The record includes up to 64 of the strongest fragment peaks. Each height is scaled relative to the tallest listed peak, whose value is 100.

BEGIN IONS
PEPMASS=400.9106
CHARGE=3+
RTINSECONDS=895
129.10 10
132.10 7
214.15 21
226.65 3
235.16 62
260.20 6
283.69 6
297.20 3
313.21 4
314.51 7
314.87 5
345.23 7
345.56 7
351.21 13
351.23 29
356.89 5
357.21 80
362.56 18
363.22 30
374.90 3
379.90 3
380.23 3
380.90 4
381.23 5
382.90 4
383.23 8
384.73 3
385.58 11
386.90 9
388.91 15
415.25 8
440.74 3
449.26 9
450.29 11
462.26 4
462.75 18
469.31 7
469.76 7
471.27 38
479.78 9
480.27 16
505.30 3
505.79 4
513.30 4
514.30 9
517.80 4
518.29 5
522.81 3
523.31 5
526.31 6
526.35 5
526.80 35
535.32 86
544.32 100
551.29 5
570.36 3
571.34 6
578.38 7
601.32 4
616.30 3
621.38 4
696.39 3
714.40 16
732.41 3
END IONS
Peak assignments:
132.10 y(1)
260.20 y(2)
732.41 y(6)
522.81 y(8)^2
313.21 b(2)
469.31 b(3)
235.16 b(3)^2
471.27 b(7)^2
535.32 b(8)^2
714.40 y(6)-H2O
514.30 y(8)-NH3^2
226.65 b(3)-NH3^2
462.26 b(7)-H2O^2
462.75 b(7)-NH3^2
526.31 b(8)-H2O^2
526.80 b(8)-NH3^2
Peptide candidates:
- RRRELTEKL, 99%
PTMs: none
Chemical formula: C50H93N19O15
Calculated mass: 1199.7099 Da
Mass error: +0.1 ppm
Matched intensity: 36%
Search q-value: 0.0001

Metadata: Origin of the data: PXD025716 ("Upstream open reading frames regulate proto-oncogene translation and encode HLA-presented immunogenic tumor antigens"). The sample under study is from Homo sapiens. Immunopeptidome study searching for HLA class I ligands derived from upstream open reading frames (uORFs) in malignant and benign tissues to find tumor-associated antigens. This deposit holds only benign CD34-enriched hematopoietic progenitor cells from five donors, each measured in 3 to 5 technical replicate injections. Experimental condition: material: CD34-enriched hematopoietic progenitor cells from mobilized blood; clinical group: benign (no hematological malignancy); extract: HLA class I peptides (W6/32 immunoaffinity); method: nano-LC-MS/MS, Orbitrap Fusion Lumos, CID, positive. Measurement was carried out with no protease digestion. Which fragmentation method? CID.